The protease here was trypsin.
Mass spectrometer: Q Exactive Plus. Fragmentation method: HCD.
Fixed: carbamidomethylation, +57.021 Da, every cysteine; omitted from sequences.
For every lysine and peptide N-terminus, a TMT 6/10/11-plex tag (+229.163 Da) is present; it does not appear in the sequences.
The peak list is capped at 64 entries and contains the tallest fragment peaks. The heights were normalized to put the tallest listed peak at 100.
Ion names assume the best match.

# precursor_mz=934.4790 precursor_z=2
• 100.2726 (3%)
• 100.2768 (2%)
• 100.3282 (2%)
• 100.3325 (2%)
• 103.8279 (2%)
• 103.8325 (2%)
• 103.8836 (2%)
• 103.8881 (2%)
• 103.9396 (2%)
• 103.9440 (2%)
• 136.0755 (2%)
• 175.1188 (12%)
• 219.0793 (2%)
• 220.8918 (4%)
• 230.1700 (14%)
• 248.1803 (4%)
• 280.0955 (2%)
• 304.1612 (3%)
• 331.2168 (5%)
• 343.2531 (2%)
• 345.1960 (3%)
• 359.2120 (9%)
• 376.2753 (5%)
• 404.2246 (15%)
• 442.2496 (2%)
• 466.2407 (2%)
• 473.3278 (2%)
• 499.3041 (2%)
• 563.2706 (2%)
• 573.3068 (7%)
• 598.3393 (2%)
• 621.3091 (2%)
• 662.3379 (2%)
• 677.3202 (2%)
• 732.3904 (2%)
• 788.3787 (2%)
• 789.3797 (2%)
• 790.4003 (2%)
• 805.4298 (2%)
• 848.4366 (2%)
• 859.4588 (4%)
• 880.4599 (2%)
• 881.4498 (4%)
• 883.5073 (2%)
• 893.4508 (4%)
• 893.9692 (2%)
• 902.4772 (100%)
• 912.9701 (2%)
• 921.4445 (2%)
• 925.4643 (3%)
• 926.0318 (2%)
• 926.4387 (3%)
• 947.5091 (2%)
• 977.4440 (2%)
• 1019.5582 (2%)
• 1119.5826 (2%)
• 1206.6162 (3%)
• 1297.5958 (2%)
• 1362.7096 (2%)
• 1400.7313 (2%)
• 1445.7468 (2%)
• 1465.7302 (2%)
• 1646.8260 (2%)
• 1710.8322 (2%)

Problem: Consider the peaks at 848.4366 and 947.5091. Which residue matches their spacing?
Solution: That is a gap of 99.0725, so it matches valine (V) (residue mass 99.0684).

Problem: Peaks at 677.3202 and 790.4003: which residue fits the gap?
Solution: The separation is 113.0801, consistent with leucine or isoleucine (L/I) at residue mass 113.0841.

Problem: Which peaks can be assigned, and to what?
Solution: 175.1188 (y1), 230.1700 (intact tag), 331.2168 (a1), 359.2120 (b1), 404.2246 (y3), 442.2496 (b2-CH4SO), 563.2706 (b3), 598.3393 (b4-CH4SO), 662.3379 (b4), 677.3202 (y6), 790.4003 (y7), 848.4366 (b6), 883.5073 (b7-CH4SO), 902.4772 (precursor-CH4SO^2), 921.4445 (y8), 925.4643 (precursor-H2O^2), 947.5091 (b7), 1119.5826 (y10), 1206.6162 (y11), 1362.7096 (y13), 1400.7313 (b12-CH4SO), 1445.7468 (y14-CH4SO)

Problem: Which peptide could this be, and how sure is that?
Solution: EM(+15.99)GVSVVMLTGDTQR, 0.99

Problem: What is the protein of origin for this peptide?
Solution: P-type Cu(2+) transporter (DQK91_02300, A0A6P1ZLV6), residues 690 to 704 (not unique: other genes encoding it, 1).

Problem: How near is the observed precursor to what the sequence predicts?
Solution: We calculate m/z 934.4764, so the error is +2.8 ppm.